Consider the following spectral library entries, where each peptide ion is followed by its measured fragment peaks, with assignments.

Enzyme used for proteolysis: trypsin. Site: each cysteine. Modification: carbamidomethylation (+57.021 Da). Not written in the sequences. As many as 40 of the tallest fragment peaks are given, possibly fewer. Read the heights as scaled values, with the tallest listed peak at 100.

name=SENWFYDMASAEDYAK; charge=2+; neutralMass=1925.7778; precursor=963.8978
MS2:
1263.52 | 100 y11
1100.45 | 81 y10
1410.58 | 71 y12
331.12 | 67 b3
217.08 | 54 b2
783.35 | 51 y7
985.43 | 37 y9
854.39 | 32 y8
517.20 | 29 b4
696.32 | 29 y6
189.09 | 28 a2
273.13 | 27 int. NW-28
496.24 | 27 y4
381.21 | 26 y3
159.09 | 25 imm(W)
301.13 | 23 int. NW
489.21 | 23 a4
136.08 | 20 imm(Y)
625.28 | 19 y5
147.11 | 18 y1
129.10 | 17 y1-18
842.38 | 17
448.20 | 17 int. NWF
120.08 | 16 imm(F)
218.15 | 16 y2
619.25 | 8
1325.06 | 8
1182.02 | 8
1199.54 | 8
1596.66 | 7 y13
244.09 | 7 int. EN
341.14 | 7
605.22 | 6
1303.05 | 6
940.43 | 6
602.28 | 6
284.10 | 5
472.18 | 5
130.09 | 5 y1-17
466.35 | 5
END
Reliability: confident, 99%

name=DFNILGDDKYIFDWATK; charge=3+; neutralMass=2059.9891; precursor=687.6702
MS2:
235.11 | 100 a2
120.08 | 50 imm(F)
377.14 | 42 b3
767.37 | 36 y6
129.10 | 35 y1-18
263.10 | 35 b2
200.14 | 33 int. NI-28
786.39 | 29 y13^2
248.16 | 26 y2
880.45 | 25 y7
136.08 | 25 imm(Y)
505.28 | 23 y4
197.13 | 22
1043.52 | 21 y8
1046.53 | 18
228.13 | 17 int. NI
159.09 | 16 imm(W)
147.11 | 15 y1
692.33 | 15 y11-18^2
319.20 | 14 y3
729.85 | 14 y12^2
213.99 | 14
620.30 | 13 y5
169.13 | 13
490.23 | 12 b4
175.09 | 10
130.09 | 10 y1-17
288.20 | 9
217.10 | 9
262.12 | 8 int. FN
843.43 | 8
529.26 | 7
213.98 | 7
899.95 | 7 y15^2
401.17 | 7 int. LGDD
130.06 | 7
215.14 | 7
230.15 | 7 y2-18
226.12 | 7
110.07 | 6
END
Reliability: confident, 99%

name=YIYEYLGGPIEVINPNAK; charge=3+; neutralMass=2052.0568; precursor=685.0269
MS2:
429.24 | 100 y4
120.08 | 97
136.08 | 82 imm(Y)
249.16 | 67 a2
656.37 | 65 y6
543.29 | 62 y5
129.10 | 49 y1-18
755.44 | 49 y7
884.48 | 48 y8
841.52 | 45
846.50 | 32
201.12 | 31 y2-17
183.15 | 31 int. PI-28
959.45 | 29 b8
277.15 | 28 b2
207.11 | 27
293.11 | 26 int. YE
147.11 | 25 y1
175.12 | 24
191.12 | 21
770.49 | 21
212.10 | 20 int. NP
954.60 | 20
261.12 | 20
340.19 | 18 int. PIE
456.18 | 18 int. YEY
569.26 | 18 b4
283.14 | 16 int. PNA
219.11 | 16
211.14 | 16 int. PI
185.16 | 16 int. VI-28
374.21 | 15
213.16 | 15 int. VI
423.76 | 15
186.09 | 15 int. NA
412.22 | 14
229.12 | 14 int. EV
526.26 | 14 y5-17
228.13 | 14 int. IN
473.28 | 13
END
Reliability: confident, 99%

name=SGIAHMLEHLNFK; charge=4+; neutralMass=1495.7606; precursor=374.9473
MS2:
143.12 | 100 int. GI-28
110.07 | 82 imm(H)
209.10 | 69 int. AH
521.31 | 32 y4
129.10 | 32 y1-18
390.20 | 31 y9^3
120.08 | 30 imm(F)
408.22 | 25 y3
294.18 | 25 y2
1031.53 | 23 y8
147.11 | 22 y1
171.11 | 21 int. GI
584.80 | 21 y9^2
181.11 | 21 int. AH-28
413.88 | 21 y10^3
340.14 | 20 int. AHM
900.49 | 19 y7
130.09 | 19 y1-17
192.08 | 18
658.36 | 18 y5
117.07 | 18 a2
438.21 | 17
620.32 | 16 y10^2
516.27 | 15 y8^2
511.23 | 14 int. HMLE
145.06 | 14 b2
787.41 | 13 y6
329.69 | 13 y5^2
217.14 | 13
269.11 | 13 int. HM
752.37 | 12
193.11 | 12
324.65 | 11
445.22 | 11
234.12 | 10
738.36 | 10
216.06 | 10
473.73 | 9
166.06 | 9
380.19 | 9 int. LEH
END
Reliability: confident, 99%